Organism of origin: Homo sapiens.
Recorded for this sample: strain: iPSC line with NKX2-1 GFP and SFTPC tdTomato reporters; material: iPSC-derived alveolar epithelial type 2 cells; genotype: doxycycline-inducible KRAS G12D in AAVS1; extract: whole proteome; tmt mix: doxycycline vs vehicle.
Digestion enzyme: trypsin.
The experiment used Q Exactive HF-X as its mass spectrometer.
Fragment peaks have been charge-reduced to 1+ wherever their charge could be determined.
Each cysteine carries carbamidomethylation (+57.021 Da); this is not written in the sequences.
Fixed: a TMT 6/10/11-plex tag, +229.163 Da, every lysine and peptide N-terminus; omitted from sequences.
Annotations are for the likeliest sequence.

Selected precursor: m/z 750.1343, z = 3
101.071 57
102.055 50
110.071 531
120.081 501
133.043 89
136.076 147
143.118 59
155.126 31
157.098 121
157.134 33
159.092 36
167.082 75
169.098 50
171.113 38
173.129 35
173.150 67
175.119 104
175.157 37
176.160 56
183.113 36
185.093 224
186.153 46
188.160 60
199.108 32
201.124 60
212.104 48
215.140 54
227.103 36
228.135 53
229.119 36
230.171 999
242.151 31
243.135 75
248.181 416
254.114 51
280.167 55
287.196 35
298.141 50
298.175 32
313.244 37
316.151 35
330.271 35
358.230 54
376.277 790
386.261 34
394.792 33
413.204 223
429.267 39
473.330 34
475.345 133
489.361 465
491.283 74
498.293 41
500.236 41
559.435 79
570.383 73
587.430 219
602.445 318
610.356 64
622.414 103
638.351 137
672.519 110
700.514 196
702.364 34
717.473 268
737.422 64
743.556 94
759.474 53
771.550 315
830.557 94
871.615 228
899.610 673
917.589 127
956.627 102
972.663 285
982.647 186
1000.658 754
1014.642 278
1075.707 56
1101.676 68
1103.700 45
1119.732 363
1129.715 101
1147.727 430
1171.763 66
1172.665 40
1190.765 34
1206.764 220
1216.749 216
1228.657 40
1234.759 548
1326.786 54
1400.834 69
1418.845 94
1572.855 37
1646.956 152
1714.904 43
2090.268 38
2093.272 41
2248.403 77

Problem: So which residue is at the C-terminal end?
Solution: Lysine, i.e. K.

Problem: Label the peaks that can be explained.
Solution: 376.277 = y1+ +K, 489.361 = y2+ +L, 602.445 = y3+ +I, 717.473 = y4+ +D, 830.557 = y5+ +I, 917.589 = y6+ +S, 1014.642 = y7+ +P, 1101.676 = y8+ +S, 587.430 = b1+ +K, 700.514 = b2+ +L, 771.550 = b3+ +A, 899.610 = b4+ +Q, 1000.658 = b5+ +T, 1147.727 = b6+ +F, 1234.759 = b7+ +S, 1418.845 = b9+ +PS, 1646.956 = b11+ +ID, 982.647 = b5-H2O+, 1129.715 = b6-H2O+, 1216.749 = b7-H2O+, 1400.834 = b9-H2O+, 559.435 = a1+, 672.519 = a2+, 743.556 = a3+, 871.615 = a4+, 972.663 = a5+, 1119.732 = a6+, 1206.764 = a7+, 2248.403 = precursor+, 157.098 = internal SP-CO, 167.082 = internal SP-H2O, 173.129 = internal SI-CO, 183.113 = internal SI-H2O, 185.093 = internal SP, 201.124 = internal SI, 229.119 = internal ID, 280.167 = internal PSI-H2O, 298.141 = internal SID-H2O, 298.175 = internal PSI, 316.151 = internal SID, 413.204 = internal PSID, 101.071 = immonium Q, 120.081 = immonium F, 230.171 = intact tag

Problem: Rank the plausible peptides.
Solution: KLAQTFSPSIDILK
ID confidence: 99%
Not ruled out: none close